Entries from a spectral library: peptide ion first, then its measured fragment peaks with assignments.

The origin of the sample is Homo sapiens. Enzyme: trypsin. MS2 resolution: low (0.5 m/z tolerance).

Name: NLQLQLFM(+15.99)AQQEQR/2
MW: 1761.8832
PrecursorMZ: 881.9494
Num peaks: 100
259.12 42
284.82 21
297.23 19
303.20 36 y2+
326.26 20
340.98 25
344.18 39
356.30 55 b3+
390.20 32
410.34 17
415.29 21 y3-NH3+
429.23 33
432.29 30 y3+
433.28 34
440.08 29
469.30 29 b4+
472.43 35
497.32 31
499.45 54
541.40 52
560.45 125 y4+
561.67 52
576.40 66
580.42 45 b5-NH3+
582.28 43
590.58 51
591.45 98
633.98 44
674.47 69
675.52 81
677.41 60
688.48 86 y5+
689.42 70
693.59 131 b6-NH3+
740.38 999
741.16 445
759.49 177 y6+
760.50 89 y6+ M+1
769.53 66
776.26 68
787.88 78
797.30 91
819.80 110
833.39 144
840.35 85
864.58 393
865.47 169
870.63 120
873.15 94 precursor-H2O++
904.82 90
906.42 83 y7+
950.09 48
980.94 95
982.91 39
989.66 105
991.92 36
1004.47 42
1036.56 66 y8-NH3+
1053.74 144 y8+
1061.06 44
1070.60 157
1071.69 232
1075.58 78 b9+
1081.52 118
1088.70 51
1136.14 50
1166.55 63 y9+
1167.61 121
1173.76 72
1203.48 42
1204.62 52
1218.98 60
1222.73 42
1231.07 46
1236.74 96
1265.88 68
1286.75 33
1294.76 45 y10+
1295.72 54
1298.83 41
1320.78 52
1322.63 43
1331.78 63 b11+
1374.79 21
1375.62 43
1406.49 21
1407.90 61 y11+
1409.59 24
1437.65 69
1500.69 24
1503.83 77
1513.85 25
1521.76 25
1551.65 31
1571.68 19
1589.79 110
1603.66 20
1609.81 37
1616.59 29
1618.12 63
Conf.: 99%

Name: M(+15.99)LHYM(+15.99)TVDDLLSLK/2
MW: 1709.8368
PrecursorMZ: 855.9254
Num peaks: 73
334.20 16
347.22 32 y3+
398.18 33 b3+
442.13 11
460.40 22 y4+
533.22 14
561.25 22 b4+
569.61 24
570.26 30
573.47 98 y5+
574.45 22 y5+ M+1
590.27 20
604.17 21
619.67 17
626.39 13
627.34 17
674.24 17
685.58 23
688.47 47 y6+
694.08 88
708.20 23 b5+
717.14 36
718.04 34
726.07 391 y12++
726.90 60
772.48 182
791.80 55
792.54 50
802.16 45
815.12 127
824.15 999
824.94 190
838.39 61
846.94 41 precursor-H2O++
902.64 16
903.73 14
912.72 22
945.01 26
945.62 10
959.42 25
986.70 16
1003.60 54 y9+
1004.58 31 y9+ M+1
1005.60 28
1023.49 28 b8+
1024.76 19
1074.50 16
1086.67 27
1087.62 15
1108.49 21
1109.30 17
1138.49 92 b9+
1139.46 39 b9+ M+1
1150.69 67 y10+
1151.68 22 y10+ M+1
1158.29 22
1217.75 34
1249.61 18
1250.68 30
1251.67 27
1252.69 22
1271.22 14
1313.66 62 y11+
1314.72 35 y11+ M+1
1315.76 23
1320.45 14
1364.64 35 b11+
1387.76 12
1433.85 12
1450.23 18
1451.63 16
1500.73 10
1546.58 11
Conf.: 99%